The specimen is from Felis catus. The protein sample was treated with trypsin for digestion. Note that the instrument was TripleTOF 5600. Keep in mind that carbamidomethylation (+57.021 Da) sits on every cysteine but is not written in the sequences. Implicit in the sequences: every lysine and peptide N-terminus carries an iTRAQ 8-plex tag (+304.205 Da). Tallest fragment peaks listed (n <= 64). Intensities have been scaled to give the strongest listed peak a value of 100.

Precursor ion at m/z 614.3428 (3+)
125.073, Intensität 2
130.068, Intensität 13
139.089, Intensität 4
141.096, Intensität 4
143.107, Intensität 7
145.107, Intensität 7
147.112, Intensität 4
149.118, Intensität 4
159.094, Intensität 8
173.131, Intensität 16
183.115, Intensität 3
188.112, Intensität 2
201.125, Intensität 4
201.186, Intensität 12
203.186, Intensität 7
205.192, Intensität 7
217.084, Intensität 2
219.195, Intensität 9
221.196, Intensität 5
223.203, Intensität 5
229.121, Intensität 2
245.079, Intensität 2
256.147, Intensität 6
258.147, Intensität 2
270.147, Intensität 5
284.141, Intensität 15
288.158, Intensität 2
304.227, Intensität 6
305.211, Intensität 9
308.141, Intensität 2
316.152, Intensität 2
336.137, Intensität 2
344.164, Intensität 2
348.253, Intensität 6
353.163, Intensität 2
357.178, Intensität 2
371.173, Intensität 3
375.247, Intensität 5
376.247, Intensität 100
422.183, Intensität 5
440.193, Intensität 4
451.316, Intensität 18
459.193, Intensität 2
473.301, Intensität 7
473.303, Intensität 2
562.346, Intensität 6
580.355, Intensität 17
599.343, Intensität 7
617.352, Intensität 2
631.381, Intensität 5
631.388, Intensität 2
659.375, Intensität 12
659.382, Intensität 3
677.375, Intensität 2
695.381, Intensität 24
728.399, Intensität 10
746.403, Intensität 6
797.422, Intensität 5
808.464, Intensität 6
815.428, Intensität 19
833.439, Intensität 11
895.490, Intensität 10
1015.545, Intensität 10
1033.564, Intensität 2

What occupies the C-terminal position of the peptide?
The residue is lysine (K).

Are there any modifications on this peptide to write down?
No modifications to list.

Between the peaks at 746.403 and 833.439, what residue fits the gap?
The spacing comes out at 87.036. That corresponds to serine (S), residue mass 87.032.

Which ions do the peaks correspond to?
451.32,y1
580.36,y2
695.38,y3
808.46,y4
895.49,y5
376.25,b1
473.30,b2
659.38,b3
746.40,b4
833.44,b5
1033.56,b7
562.35,y2-H2O
677.38,y3-H2O
728.40,b4-H2O
815.43,b5-H2O
1015.55,b7-H2O
348.25,a1
631.39,a3
159.09,imm. W
305.21,tag ion

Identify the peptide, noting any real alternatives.
APWSSLSIDEK - high, 99%

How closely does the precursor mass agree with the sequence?
Theory gives m/z 614.3470; the error is then -6.8 ppm.

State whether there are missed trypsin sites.
Missed cleavages: none.